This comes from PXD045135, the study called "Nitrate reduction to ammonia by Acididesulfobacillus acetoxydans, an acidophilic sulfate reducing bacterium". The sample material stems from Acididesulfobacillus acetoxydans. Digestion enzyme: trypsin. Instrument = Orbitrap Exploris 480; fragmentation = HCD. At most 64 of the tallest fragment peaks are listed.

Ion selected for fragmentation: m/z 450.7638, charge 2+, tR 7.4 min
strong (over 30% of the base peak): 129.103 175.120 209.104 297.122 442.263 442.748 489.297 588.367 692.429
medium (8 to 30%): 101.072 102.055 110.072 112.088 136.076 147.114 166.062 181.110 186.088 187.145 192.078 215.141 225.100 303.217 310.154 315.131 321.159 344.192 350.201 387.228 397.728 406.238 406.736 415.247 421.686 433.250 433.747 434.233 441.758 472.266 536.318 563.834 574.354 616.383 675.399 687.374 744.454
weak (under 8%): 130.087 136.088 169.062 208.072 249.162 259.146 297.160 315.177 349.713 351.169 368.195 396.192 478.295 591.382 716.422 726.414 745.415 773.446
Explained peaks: {"y1": 175.120, "y3": 478.295, "y4": 591.382, "y5": 692.429, "y6^2": 415.247, "b2": 209.104, "b3": 310.154, "b6": 726.414, "y4-NH3": 574.354, "y5-NH3": 675.399, "y6-H2O^2": 406.238, "y6-NH3^2": 406.736, "a2": 181.110, "parent-H2O^2": 441.758, "imm H": 110.072, "imm R-NH3": 112.088}
Candidate sequences: {"AHTLFRR": "98%"}
Calculated mass: 899.5090 Da
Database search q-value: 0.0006
Protein match: Protein translocase subunit SecA (secA, A0ABM9R9V2)
Residues: 298-304
Likely co-fragmented peptide: EGQVWKR/2 at m/z 451.75, with y2 303.217, b3 315.131, y3 489.297, y4 588.367, y6 773.446